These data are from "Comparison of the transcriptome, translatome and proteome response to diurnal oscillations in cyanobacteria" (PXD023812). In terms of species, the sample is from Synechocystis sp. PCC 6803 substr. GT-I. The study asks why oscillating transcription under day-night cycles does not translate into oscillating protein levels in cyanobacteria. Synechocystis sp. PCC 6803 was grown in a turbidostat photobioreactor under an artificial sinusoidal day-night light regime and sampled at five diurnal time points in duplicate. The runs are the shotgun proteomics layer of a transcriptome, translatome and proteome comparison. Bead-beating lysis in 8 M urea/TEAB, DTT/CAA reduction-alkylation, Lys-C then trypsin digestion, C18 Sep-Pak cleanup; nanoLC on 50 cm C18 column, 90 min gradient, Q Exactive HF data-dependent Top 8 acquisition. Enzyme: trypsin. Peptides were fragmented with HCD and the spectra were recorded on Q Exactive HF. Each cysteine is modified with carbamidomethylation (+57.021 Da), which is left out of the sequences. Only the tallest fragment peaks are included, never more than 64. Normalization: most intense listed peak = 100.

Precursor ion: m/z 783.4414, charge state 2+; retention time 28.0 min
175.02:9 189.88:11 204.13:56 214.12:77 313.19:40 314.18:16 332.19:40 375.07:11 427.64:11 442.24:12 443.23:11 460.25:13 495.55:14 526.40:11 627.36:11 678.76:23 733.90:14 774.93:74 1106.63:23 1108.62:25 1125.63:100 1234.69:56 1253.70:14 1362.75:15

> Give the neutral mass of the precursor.
Mass (neutral) 1564.868 Da, computed as (m/z − 1.00728) × 2.

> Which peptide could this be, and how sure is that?
VNVQPIREAVQQGK, 99%

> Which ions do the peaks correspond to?
204.13 y2+, 214.12 b2+, 313.19 b3+, 314.18 y3-H2O+, 332.19 y3+, 442.24 y4-H2O+, 443.23 y4-NH3+, 460.25 y4+, 627.36 y11++, 733.90 y13++, 774.93 precursor-NH3++, 1106.63 b10+, 1108.62 y10-NH3+, 1125.63 y10+, 1234.69 b11+, 1253.70 y11+, 1362.75 b12+

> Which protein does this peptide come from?
Slr1334 protein (slr1334, P74027), residues 171 to 184.

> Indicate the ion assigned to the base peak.
Ion y10+ is the peak at m/z 1125.63: the last 10 residues (PIREAVQQGK), charge 1+.